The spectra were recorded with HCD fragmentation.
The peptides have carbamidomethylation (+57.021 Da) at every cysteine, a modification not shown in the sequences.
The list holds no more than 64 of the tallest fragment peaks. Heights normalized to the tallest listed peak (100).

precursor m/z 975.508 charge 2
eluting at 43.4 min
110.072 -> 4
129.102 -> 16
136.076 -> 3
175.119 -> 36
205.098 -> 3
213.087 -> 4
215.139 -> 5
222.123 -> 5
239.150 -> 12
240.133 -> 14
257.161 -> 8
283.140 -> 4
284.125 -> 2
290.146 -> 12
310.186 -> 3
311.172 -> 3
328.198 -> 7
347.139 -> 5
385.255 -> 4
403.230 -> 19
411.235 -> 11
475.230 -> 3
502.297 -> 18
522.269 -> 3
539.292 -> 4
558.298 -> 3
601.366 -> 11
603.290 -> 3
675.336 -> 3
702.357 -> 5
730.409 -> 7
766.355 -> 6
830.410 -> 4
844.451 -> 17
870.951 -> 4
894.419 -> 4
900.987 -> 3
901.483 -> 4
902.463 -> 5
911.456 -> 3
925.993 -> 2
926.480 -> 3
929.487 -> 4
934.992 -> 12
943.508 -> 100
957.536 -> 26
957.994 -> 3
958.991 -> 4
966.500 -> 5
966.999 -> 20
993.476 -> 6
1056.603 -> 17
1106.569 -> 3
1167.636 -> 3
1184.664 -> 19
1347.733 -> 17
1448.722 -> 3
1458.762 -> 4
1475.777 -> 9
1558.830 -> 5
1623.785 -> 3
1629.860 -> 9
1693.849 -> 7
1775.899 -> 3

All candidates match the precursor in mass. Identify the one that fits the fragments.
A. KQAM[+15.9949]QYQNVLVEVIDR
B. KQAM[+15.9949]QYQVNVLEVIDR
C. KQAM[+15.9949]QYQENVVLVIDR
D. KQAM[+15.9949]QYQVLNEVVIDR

KQAM[+15.9949]QYQVLNEVVIDR, listed as D. For the b and y ions, the match counts are 19 for A, 20 for B, 18 for C and 24 for D.

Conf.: very strong
Peak identities: {"136.08": "immonium Y", "175.12": "y1", "239.15": "b2-H2O", "240.13": "b2-NH3", "257.16": "b2", "290.15": "y2", "310.19": "b3-H2O", "311.17": "b3-NH3", "328.20": "b3", "347.14": "int QAM[+15.9949]", "403.23": "y3", "411.24": "b4-CH4SO", "475.23": "b4", "502.30": "y4", "539.29": "b5-CH4SO", "601.37": "y5", "603.29": "b5", "702.36": "b6-CH4SO", "730.41": "y6", "766.36": "b6", "830.41": "b7-CH4SO", "844.45": "y7", "894.42": "b7", "902.46": "y15-H2O++", "911.46": "y15++", "929.49": "b8-CH4SO", "943.51": "prec-CH4SO++", "957.54": "y8", "966.50": "prec-H2O++", "967.00": "prec-NH3++", "993.48": "b8", "1056.60": "y9", "1106.57": "b9", "1167.64": "y10-NH3", "1184.66": "y10", "1347.73": "y11", "1448.72": "b12", "1458.76": "y12-NH3", "1475.78": "y12", "1558.83": "y13-CH4SO", "1629.86": "y14-CH4SO", "1693.85": "y14", "1775.90": "b15"}